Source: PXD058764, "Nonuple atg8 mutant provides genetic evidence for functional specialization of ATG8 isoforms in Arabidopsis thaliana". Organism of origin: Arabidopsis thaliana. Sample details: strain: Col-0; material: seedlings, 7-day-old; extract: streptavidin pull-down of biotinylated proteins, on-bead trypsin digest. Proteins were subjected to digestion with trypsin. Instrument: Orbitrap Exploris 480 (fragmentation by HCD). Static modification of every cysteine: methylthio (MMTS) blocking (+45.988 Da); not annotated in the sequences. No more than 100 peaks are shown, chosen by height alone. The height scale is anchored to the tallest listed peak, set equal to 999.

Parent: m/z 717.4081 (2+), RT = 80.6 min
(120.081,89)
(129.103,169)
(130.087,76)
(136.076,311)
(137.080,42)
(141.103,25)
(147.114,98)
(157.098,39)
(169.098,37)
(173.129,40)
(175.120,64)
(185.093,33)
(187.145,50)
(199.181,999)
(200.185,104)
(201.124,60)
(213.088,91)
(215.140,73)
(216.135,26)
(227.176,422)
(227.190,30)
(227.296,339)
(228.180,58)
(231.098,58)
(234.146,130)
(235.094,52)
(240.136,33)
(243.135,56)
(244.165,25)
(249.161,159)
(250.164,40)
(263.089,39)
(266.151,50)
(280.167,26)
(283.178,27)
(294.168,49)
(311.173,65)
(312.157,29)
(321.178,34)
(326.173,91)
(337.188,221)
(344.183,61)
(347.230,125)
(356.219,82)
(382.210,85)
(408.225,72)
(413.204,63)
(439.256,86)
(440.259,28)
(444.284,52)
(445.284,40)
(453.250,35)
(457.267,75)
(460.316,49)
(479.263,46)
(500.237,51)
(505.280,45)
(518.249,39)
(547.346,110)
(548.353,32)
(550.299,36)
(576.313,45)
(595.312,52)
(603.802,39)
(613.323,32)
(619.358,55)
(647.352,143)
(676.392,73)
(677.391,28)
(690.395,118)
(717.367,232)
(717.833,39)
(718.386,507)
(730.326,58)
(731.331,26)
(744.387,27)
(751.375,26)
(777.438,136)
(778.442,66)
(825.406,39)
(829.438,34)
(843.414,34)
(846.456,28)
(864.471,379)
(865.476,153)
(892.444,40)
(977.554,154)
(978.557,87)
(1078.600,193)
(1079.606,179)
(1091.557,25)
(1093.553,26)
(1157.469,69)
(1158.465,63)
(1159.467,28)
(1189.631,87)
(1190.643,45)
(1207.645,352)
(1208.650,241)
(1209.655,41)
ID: LIETLSTESILSK
Est. probability: 0.99
Modifications: none
Molecular formula: C63H112N14O23
Explained intensity: 57%
Cleavages seen: 11 of 12
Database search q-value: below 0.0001
Measured neutral mass: 1432.802 Da
Peak identities:
mz,ion
147.114,y1
234.146,y2
347.230,y3
460.316,y4
547.346,y5
676.392,y6
777.438,y7
864.471,y8
977.554,y9
1078.600,y10
1207.645,y11
227.176,b2
356.219,b3
457.267,b4
129.103,y1-18
130.087,y1-17
216.135,y2-18
846.456,y8-18
1189.631,y11-18
439.256,b4-18
199.181,a2
173.129,int(LS-28)
187.145,int(TL-28)
201.124,int(LS)
213.088,int(ET-18)
215.140,int(TL)
231.098,int(ET)
243.135,int(IE)
326.173,int(IET-18)
344.183,int(IET)
200.185,a2 13C
228.180,b2 13C
440.259,b4-18 13C
548.353,y5 13C
677.391,y6 13C
778.442,y7 13C
865.476,y8 13C
978.557,y9 13C
1079.606,y10 13C
1190.643,y11-18 13C
1208.650,y11 13C
1209.655,y11 13C2